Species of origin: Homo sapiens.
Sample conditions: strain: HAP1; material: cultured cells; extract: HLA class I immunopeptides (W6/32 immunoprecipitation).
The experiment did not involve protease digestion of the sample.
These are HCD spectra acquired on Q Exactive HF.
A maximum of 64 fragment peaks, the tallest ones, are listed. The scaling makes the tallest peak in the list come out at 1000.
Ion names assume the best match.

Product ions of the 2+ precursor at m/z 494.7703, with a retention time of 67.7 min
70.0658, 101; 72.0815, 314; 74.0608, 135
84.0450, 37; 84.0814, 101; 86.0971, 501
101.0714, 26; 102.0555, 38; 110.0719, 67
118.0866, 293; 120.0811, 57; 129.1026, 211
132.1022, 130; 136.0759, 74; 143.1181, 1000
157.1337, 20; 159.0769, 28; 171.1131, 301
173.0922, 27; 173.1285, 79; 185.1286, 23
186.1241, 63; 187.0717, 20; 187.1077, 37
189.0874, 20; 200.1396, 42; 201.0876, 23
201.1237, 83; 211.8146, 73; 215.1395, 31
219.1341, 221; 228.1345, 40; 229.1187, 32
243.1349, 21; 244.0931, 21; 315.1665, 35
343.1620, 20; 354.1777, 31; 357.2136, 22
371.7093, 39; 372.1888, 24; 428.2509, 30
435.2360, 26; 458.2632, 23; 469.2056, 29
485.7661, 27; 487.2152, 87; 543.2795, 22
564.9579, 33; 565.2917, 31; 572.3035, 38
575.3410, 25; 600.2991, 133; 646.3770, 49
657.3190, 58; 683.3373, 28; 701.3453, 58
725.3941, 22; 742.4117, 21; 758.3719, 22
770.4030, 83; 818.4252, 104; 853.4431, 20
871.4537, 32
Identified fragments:
118.0866: y1 +V
219.1341: y2 +T
575.3410: y5 +KDI
646.3770: y6 +A
818.4252: y8 +GD
171.1131: b2 +GL
228.1345: b3 +G
343.1620: b4 +D
657.3190: b7 +AKD
770.4030: b8 +I
871.4537: b9 +T
201.1237: y2-18
853.4431: b9-18
143.1181: a2
200.1396: a3
315.1665: a4
742.4117: a8
485.7661: prec-18(2+)
159.0769: DA-28 internal
187.0717: DA internal
215.1395: IT internal
229.1187: DI internal
244.0931: GDA internal
357.2136: KDI internal
372.1888: GDAK internal
428.2509: AKDI internal
458.2632: KDIT internal
72.0815: Imm-V
74.0608: Imm-T
84.0814: Imm-K-17
86.0971: Imm-L/I
Rank 1: GLGDAKDITV
Estimated confidence: very high
PTMs: none | Molecular formula: C42H73N11O16 | Calculated mass: 987.5237 Da | Explained intensity: 68% | Backbone bonds with an ion: 7 of 9 | Source protein: Diphthine methyl ester synthase (DPH5, Q9H2P9) | Protein positions: 8-17 | Taxon: Homo sapiens | Residues the ladder does not order: G1-L2, K6-D7